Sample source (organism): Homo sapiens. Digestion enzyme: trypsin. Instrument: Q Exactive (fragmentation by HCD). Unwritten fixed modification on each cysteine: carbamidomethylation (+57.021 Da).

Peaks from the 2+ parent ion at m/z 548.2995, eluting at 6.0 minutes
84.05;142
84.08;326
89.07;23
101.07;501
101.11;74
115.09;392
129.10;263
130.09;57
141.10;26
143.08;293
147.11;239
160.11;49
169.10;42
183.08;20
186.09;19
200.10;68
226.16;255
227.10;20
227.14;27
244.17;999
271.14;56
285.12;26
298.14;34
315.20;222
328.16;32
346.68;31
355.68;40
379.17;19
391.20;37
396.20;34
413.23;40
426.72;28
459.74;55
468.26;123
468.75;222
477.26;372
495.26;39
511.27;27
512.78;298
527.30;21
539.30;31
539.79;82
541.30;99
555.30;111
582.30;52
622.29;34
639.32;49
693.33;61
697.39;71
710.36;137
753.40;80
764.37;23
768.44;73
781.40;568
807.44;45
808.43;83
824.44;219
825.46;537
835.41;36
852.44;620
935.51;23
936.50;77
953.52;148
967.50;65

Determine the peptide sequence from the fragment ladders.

Precursor (2+) at m/z 548.2995: neutral mass 1094.584 Da.

y series from the C-terminal end, starting value H2O + H+ (19.018):
y1 147.11: +128.09 = K
y2 244.17: +97.06 = P
y3 315.20: +71.03 = A
y5 541.30: +226.10 = possibly E + P
y7 768.44: +227.14 = possibly A + R, or L/I + N, or Q + V
y8 825.46: +57.02 = G
y9 953.52: +128.06 = Q
MH+ - last y ion: 142.07 = maybe A + A

b series, read from the N-terminus, beginning at a proton (1.007):
b2 143.08: +142.07 = maybe A + A
b3 271.14: +128.06 = Q
b4 328.16: +57.02 = G
b6 555.30: +227.14 = possibly A + R, or L/I + N, or Q + V
b8 781.40: +226.10 = possibly E + P
b9 852.44: +71.04 = A
Going from the last b ion to the whole peptide (MH+ minus water): 225.14 = possibly K + P

These singly charged ions give only part of the sequence: [142.07 Da]QG[227.14 Da][226.10 Da]APK.

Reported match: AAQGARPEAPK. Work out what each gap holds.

142.07: AA, 142.074 by calculation
227.14: AR, 227.138 by calculation
226.10: PE, 226.095 by calculation
Total: 1094.583 Da calculated, 1094.584 Da from the precursor.

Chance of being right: 99%
Interpreted peaks: 84.05 (imm. E-H2O), 84.08 (imm. K-NH3), 101.07 (imm. Q), 101.11 (imm. K), 115.09 (a2), 129.10 (y1-H2O), 130.09 (y1-NH3), 141.10 (int AP-CO), 143.08 (b2), 147.11 (y1), 169.10 (int AP), 186.09 (int QG), 200.10 (int AQ), 226.16 (y2-H2O), 227.10 (int PE), 227.14 (y2-NH3), 244.17 (y2), 271.14 (b3), 298.14 (int PEA), 315.20 (y3), 328.16 (b4), 391.20 (b8(2+)), 413.23 (y8(2+)), 426.72 (b9(2+)), 468.26 (y9-H2O(2+)), 468.75 (y9-NH3(2+)), 477.26 (y9(2+)), 512.78 (y10(2+)), 539.30 (p-H2O(2+)), 539.79 (p-NH3(2+)), 541.30 (y5), 555.30 (b6), 753.40 (a8), 764.37 (b8-NH3), 768.44 (y7), 781.40 (b8), 808.43 (y8-NH3), 824.44 (a9), 825.46 (y8), 835.41 (b9-NH3), 852.44 (b9), 935.51 (y9-H2O), 936.50 (y9-NH3), 953.52 (y9)